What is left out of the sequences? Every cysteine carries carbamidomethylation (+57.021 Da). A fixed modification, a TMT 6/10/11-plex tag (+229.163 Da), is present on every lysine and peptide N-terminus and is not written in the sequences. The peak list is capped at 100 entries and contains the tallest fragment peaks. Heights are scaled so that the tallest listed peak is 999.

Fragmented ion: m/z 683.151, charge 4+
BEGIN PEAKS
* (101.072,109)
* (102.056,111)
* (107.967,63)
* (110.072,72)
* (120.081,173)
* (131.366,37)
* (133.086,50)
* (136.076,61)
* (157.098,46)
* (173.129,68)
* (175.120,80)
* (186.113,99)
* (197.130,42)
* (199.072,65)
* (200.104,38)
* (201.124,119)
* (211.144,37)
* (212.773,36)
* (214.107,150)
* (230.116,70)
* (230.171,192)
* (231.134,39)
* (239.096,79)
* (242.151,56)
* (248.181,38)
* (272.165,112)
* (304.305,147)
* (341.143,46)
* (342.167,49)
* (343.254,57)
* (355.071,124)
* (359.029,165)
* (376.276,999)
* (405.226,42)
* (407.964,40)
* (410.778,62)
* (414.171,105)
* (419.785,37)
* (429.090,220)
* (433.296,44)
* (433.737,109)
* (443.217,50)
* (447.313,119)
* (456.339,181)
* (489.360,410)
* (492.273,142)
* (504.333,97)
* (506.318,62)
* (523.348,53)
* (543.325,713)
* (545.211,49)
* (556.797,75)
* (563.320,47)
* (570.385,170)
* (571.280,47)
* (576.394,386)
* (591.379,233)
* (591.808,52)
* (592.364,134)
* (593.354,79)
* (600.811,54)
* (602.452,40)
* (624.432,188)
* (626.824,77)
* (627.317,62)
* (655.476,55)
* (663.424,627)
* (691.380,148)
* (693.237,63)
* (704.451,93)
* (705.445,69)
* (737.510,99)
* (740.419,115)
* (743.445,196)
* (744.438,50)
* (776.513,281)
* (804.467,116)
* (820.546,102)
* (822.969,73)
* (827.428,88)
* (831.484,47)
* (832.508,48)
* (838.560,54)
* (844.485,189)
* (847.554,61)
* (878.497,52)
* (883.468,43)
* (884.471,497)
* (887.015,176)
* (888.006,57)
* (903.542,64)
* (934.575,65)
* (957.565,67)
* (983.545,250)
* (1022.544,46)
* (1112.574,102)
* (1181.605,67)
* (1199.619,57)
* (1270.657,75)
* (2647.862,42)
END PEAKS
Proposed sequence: LLPALTVLDIHDNQLTSLPSAIR (prob. 99%)
Mods: only the fixed ones
Chemical formula: C120[13C]4H210N31[15N]O36
Calculated monoisotopic mass: 2728.5690 Da
Intensity explained: 23%
Cleavages seen: 11 of 22
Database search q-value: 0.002
Measured neutral mass: 2728.575 Da
Order taken from the database: P3-A4, V7-N13, S17-L18, P19-I22
Annotation: 101.072: imm. Q; 110.072: imm. H; 175.120: y(1); 230.171: cleaved tag; 272.165: y(5)^2; 343.254: b(1); 456.339: b(2); 543.325: y(5); 624.432: b(4); 737.510: b(5); 743.445: y(7); 820.546: b(6)-H2O; 822.969: b(13)^2; 838.560: b(6); 844.485: y(8); 878.497: b(14)-NH3^2; 887.015: b(14)^2; 957.565: y(9)

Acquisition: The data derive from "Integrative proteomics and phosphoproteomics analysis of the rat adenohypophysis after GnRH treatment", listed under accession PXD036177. Organism of origin: Rattus norvegicus. Experimental condition: material: adenohypophysis; multiplexed conditions: negative control and GnRH (gonadorelin) treated. The protease used was trypsin. Acquisition details: instrument Q Exactive HF, fragmentation HCD.